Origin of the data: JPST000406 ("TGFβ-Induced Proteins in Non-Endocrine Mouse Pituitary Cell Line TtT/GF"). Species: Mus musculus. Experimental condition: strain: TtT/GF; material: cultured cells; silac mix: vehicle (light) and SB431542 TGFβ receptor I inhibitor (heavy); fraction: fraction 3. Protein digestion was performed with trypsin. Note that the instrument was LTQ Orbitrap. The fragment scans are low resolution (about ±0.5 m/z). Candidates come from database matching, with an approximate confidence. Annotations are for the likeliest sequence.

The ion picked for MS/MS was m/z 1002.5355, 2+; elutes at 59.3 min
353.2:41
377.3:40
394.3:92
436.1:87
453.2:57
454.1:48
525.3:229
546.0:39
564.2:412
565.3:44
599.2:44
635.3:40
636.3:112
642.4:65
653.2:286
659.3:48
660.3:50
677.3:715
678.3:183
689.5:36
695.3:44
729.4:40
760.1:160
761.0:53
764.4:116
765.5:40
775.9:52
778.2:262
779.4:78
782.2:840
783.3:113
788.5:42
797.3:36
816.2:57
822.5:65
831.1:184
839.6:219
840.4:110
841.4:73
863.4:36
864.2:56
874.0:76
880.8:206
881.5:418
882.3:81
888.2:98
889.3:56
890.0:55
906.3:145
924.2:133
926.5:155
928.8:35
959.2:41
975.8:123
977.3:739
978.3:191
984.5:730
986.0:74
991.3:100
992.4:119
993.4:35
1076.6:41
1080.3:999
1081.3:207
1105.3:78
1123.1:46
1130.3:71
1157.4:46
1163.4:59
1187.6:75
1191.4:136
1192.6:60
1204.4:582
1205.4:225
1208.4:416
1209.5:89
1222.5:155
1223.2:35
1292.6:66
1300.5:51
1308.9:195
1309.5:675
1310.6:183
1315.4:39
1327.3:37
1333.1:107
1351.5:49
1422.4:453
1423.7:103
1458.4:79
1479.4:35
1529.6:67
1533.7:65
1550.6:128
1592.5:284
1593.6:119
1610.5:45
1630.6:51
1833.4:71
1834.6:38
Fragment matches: 394.3 y3+ +QLK[Label:13C(6)] | 525.3 y4+ +M | 653.2 y5+ +Q | 782.2 y6+ +E | 881.5 y7+ +V | 1080.3 y9+ +AQ | 1208.4 y10+ +Q | 1309.5 y11+ +T | 1422.4 y12+ +L | 1550.6 y13+ +Q | 775.9 y13++ | 839.6 y14++ +Q | 695.3 b6+ | 924.2 b8+ +TQ | 1222.5 b11+ +AQV | 1351.5 b12+ +E | 1479.4 b13+ +Q | 1610.5 b14+ +M | 635.3 y5-H2O+ | 636.3 y5-NH3+ | 863.4 y7-H2O+ | 991.3 y8-H2O+ | 992.4 y8-NH3+ | 1191.4 y10-NH3+ | 1292.6 y11-NH3+ | 1533.7 y13-NH3+ | 436.1 b4-H2O+ | 564.2 b5-H2O+ | 677.3 b6-H2O+ | 778.2 b7-H2O+ | 906.3 b8-H2O+ | 977.3 b9-H2O+ | 1105.3 b10-H2O+ | 1204.4 b11-H2O+ | 1592.5 b14-H2O+ | 783.3 y6+ iso1 | 882.3 y7+ iso1 | 1081.3 y9+ iso1 | 1209.5 y10+ iso1 | 1310.6 y11+ iso1
Candidate: EPVQQLTQAQVEQMQLK[Label:13C(6)] [99%]
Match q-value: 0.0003
Protein: Spermidine synthase (Srm, Q64674)
Protein positions: 261-277
Organism: Mus musculus